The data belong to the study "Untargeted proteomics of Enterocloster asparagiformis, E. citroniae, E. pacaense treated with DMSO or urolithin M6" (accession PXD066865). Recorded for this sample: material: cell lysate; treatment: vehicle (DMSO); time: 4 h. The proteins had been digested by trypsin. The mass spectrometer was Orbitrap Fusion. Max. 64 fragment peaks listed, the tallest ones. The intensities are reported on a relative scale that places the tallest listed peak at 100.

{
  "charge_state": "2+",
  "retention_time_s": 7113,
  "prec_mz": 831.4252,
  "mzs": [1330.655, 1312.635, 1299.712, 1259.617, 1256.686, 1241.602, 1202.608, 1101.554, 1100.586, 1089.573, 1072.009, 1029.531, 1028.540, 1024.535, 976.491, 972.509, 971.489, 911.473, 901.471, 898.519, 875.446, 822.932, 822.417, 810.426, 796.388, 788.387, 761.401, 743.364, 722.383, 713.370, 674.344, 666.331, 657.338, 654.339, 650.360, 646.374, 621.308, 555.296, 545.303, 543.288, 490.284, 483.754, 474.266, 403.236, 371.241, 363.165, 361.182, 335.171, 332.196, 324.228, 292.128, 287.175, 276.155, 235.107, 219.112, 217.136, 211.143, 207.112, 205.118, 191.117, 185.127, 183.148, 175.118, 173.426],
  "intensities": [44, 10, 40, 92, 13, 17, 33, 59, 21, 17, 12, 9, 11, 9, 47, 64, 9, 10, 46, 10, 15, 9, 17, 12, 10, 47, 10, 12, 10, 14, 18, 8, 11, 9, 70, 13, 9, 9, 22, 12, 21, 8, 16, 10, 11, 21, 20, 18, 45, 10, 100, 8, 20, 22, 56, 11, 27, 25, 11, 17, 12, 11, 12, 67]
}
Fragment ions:
y(1)	175.118
y(3)	361.182
y(4)	474.266
y(5)	545.303
y(6)	674.344
y(7)	788.387
y(8)	901.471
y(9)	972.509
y(10)	1101.554
y(11)	1202.608
y(12)	1259.617
y(13)	1330.655
b(2)	219.112
b(3)	332.196
b(4)	403.236
y(12)-H2O	1241.602
y(12)-H2O(2+)	621.308
y(13)-H2O	1312.635
y(14)-H2O(2+)	713.370
b(6)-H2O	543.288
b(8)-H2O	743.364
b(10)-NH3	971.489
a(2)	191.117
precursor-H2O(2+)	822.417
int. AL	185.127
Suggested sequence: FALAGTEALNEALGER [firm, 99%]
Mods: none
Elemental formula: C72H116N20O25
Mass error: -3.7 ppm
Bonds covered: 13 of 15
Protein match: Thermophilic metalloprotease (M29) (CLOSTASPAR_04096, C0D4A2)
Protein positions: 683-698
Taxon: [Clostridium] asparagiforme
Precursor neutral mass: 1660.836 Da
Residues the ladder does not order: F1-A2, G14-E15